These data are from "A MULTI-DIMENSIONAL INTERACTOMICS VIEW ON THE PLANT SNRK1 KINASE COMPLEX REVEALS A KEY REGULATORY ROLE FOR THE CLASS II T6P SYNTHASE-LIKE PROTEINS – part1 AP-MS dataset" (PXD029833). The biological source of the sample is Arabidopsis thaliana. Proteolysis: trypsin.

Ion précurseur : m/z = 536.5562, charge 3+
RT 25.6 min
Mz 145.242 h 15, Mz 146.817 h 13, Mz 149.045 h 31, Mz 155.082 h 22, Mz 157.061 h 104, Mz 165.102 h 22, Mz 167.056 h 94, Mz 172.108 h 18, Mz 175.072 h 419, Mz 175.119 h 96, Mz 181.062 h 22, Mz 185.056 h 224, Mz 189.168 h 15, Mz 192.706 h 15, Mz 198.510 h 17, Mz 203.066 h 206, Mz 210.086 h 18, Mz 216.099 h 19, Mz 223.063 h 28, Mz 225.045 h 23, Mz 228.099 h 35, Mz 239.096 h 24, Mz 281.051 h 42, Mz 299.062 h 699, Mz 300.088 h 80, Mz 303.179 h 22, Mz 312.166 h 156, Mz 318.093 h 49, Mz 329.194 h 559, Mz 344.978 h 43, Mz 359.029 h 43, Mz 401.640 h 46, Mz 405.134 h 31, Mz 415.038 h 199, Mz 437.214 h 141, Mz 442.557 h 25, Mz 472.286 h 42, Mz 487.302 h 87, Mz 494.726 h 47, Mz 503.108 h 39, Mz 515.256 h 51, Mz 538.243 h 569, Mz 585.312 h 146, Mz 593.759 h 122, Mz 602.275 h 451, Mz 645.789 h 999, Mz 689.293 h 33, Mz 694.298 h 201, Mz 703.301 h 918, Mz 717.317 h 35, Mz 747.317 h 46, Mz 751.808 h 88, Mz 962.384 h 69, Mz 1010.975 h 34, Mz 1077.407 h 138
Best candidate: DSDSQSDRDSGEPGR - 99%
Modified residues: none; Monoisotopic mass: 1606.6455 Da; Error: +0.8 ppm; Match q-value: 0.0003; Precursor neutral mass: 1606.647 Da; Order taken from the database: D1-S2, D9-S10, G11-E12, P13-G14
Fragment assignments: 645.789 is y12 2+, 703.301 is y13 2+, 538.243 is y10 2+, 329.194 is y3, 602.275 is y11 2+, 175.072 is a2, 185.056 is b2-H2O, 203.066 is b2, 694.298 is y13-H2O 2+, 312.166 is y3-NH3, 437.214 is y8 2+, 593.759 is y11-NH3 2+, 175.119 is y1, 515.256 is y5, 318.093 is b3, 494.726 is y9 2+, 717.317 is y7, 165.102 is y3 2+, 155.082 is int(PG), 216.099 is int(SQ)